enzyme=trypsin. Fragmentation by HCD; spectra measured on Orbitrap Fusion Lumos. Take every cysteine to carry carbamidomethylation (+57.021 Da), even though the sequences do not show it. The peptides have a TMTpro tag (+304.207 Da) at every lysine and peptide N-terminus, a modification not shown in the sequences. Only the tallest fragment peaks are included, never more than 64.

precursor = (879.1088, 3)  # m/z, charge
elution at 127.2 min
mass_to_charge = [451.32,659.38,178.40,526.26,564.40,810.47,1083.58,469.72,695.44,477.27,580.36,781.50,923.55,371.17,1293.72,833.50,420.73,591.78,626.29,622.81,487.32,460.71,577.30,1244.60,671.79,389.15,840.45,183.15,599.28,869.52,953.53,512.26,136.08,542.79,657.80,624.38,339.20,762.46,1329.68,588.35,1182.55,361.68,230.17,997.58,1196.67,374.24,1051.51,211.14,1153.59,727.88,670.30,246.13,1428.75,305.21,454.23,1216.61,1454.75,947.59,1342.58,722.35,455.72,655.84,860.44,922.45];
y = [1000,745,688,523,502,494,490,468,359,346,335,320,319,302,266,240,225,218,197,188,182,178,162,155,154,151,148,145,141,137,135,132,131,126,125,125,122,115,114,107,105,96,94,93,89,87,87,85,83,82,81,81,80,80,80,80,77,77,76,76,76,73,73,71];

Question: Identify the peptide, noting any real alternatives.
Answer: S(ph)LHSELMCPICLDMLK
Confidence in the match: firm, 99%
Alternative assignments: none close

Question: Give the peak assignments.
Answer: 451.32 (y1); 526.26 (b6²⁺); 564.40 (y2); 810.47 (y4); 1083.58 (y6); 469.72 (b5²⁺); 695.44 (y3); 477.27 (b6-H3PO4²⁺); 923.55 (y5); 371.17 (internal-CPI); 1293.72 (y8); 420.73 (b5-H3PO4²⁺); 591.78 (b7²⁺); 622.81 (b8-H3PO4²⁺); 487.32 (b2-H3PO4); 460.71 (b5-H2O²⁺); 1244.60 (b8-H3PO4); 671.79 (b8²⁺); 389.15 (internal-CLD); 840.45 (b5-H3PO4); 183.15 (internal-PI-CO); 599.28 (internal-PICLD); 953.53 (b6-H3PO4); 542.79 (b7-H3PO4²⁺); 624.38 (b3-H3PO4); 1182.55 (b7); 361.68 (b3²⁺); 1196.67 (y7); 1051.51 (b6); 211.14 (internal-PI); 727.88 (b10-H3PO4²⁺); 305.21 (tag ion); 1454.75 (b10-H3PO4); 1342.58 (b8); 722.35 (b3)

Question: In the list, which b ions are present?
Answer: b3, b5, b6, b7 and b8.

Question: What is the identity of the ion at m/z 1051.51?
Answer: m/z 1051.51: b6, the first 6 residues (SLHSEL), charge 1+.